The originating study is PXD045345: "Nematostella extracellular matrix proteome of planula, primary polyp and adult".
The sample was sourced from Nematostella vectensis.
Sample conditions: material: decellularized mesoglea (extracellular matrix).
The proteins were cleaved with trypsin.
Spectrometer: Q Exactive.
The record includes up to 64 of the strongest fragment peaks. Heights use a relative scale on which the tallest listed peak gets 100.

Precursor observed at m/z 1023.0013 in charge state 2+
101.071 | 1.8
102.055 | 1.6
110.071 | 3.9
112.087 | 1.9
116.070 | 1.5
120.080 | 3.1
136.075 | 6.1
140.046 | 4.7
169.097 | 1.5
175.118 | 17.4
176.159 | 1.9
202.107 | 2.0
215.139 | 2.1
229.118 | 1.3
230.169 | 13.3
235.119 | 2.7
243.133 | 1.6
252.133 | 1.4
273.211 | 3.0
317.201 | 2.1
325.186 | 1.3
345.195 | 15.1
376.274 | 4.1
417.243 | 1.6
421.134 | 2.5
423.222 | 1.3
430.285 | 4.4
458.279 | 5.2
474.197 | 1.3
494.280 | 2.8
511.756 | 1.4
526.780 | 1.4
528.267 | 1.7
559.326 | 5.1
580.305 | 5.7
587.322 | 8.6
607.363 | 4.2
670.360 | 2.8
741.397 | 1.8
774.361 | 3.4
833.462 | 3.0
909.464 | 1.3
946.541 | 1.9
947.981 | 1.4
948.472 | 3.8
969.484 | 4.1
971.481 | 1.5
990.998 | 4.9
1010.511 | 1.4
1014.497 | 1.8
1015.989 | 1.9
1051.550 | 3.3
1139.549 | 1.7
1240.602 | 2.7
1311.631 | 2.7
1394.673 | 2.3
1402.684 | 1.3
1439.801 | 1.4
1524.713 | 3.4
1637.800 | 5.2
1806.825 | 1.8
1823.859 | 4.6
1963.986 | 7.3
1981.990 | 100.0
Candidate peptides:
  [+229.1629]-DLEM[+15.9949]ATETLSEYLER (99%)
PTMs: a TMT 6/10/11-plex tag on the N-terminus and oxidation on M4 | Share of listed intensity explained: 35% | From protein: RBR-type E3 ubiquitin transferase (NEMVEDRAFT_v1g235509, A7SI45) | Organism: Nematostella vectensis | Observed mass: 2043.988 Da | Stretches of unproven order: L9-E11, L13-E14
Identified fragments:
102.055,immonium E
112.087,immonium R-NH3
136.075,immonium Y
175.118,y1
230.169,tag ion
317.201,a1
345.195,b1
417.243,y3
430.285,a2
458.279,b2
559.326,a3
580.305,y4
587.322,b3
670.360,b4-CH4SO
741.397,b5-CH4SO
909.464,y7
971.481,b7-CH4SO
990.998,prec-CH4SO(2+)
1010.511,y8
1139.549,y9
1240.602,y10
1311.631,y11
1394.673,y12-CH4SO